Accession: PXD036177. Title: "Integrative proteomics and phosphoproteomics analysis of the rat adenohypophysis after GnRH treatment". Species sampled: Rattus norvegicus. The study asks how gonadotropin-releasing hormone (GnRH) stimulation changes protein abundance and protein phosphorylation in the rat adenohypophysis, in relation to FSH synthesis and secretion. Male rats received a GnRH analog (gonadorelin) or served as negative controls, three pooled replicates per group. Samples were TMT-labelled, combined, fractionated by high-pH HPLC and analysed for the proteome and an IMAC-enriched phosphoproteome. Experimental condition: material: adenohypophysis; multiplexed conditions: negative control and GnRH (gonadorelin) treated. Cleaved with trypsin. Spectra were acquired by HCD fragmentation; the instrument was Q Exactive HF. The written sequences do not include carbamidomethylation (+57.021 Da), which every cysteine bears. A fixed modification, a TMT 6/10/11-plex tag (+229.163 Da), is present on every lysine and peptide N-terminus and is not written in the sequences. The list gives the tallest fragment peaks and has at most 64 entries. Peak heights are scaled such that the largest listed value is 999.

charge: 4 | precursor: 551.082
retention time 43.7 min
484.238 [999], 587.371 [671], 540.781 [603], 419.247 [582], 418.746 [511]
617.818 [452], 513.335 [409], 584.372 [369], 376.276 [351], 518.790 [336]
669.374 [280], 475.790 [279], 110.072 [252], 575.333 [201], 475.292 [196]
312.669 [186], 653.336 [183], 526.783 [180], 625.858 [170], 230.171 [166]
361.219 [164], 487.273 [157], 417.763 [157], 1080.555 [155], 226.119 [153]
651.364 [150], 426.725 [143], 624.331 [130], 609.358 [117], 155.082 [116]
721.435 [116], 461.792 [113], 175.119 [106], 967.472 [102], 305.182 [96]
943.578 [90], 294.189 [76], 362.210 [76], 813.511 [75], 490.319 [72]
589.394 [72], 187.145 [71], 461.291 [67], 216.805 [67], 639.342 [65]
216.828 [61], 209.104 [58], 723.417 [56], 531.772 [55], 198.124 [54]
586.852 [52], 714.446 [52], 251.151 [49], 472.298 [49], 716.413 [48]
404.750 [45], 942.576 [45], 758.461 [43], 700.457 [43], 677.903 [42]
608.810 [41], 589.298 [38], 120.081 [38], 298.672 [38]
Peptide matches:
#1 DKVELEVTLPGEGK - 0.60
Identified fragments:
484.238 [999] "unknown", 587.371 [671] "unknown", 540.781 [603] "unknown", 419.247 [582] "unknown", 418.746 [511] "unknown"
617.818 [452] "unknown", 513.335 [409] "unknown", 584.372 [369] "unknown", 376.276 [351] "y1", 518.790 [336] "unknown"
669.374 [280] "unknown", 475.790 [279] "unknown", 110.072 [252] "unknown", 575.333 [201] "unknown", 475.292 [196] "unknown"
312.669 [186] "unknown", 653.336 [183] "unknown", 526.783 [180] "unknown", 625.858 [170] "unknown", 230.171 [166] "tag ion"
361.219 [164] "unknown", 487.273 [157] "unknown", 417.763 [157] "unknown", 1080.555 [155] "unknown", 226.119 [153] "unknown"
651.364 [150] "unknown", 426.725 [143] "unknown", 624.331 [130] "unknown", 609.358 [117] "unknown", 155.082 [116] "unknown"
721.435 [116] "unknown", 461.792 [113] "unknown", 175.119 [106] "unknown", 967.472 [102] "unknown", 305.182 [96] "unknown"
943.578 [90] "unknown", 294.189 [76] "unknown", 362.210 [76] "unknown", 813.511 [75] "unknown", 490.319 [72] "unknown"
589.394 [72] "unknown", 187.145 [71] "unknown", 461.291 [67] "unknown", 216.805 [67] "unknown", 639.342 [65] "unknown"
216.828 [61] "unknown", 209.104 [58] "unknown", 723.417 [56] "unknown", 531.772 [55] "unknown", 198.124 [54] "unknown"
586.852 [52] "b6^2+", 714.446 [52] "unknown", 251.151 [49] "unknown", 472.298 [49] "unknown", 716.413 [48] "y5"
404.750 [45] "unknown", 942.576 [45] "unknown", 758.461 [43] "unknown", 700.457 [43] "unknown", 677.903 [42] "b8-18^2+"
608.810 [41] "unknown", 589.298 [38] "unknown", 120.081 [38] "unknown", 298.672 [38] "unknown"
Probably co-isolated: AADHVEDLPGALSTLSDLHAHK (5+), giving b3 at 487.273, y2 at 513.335, y3 at 584.372, b4 at 624.331, y4 at 721.435, b7 at 967.472, b8 at 1080.555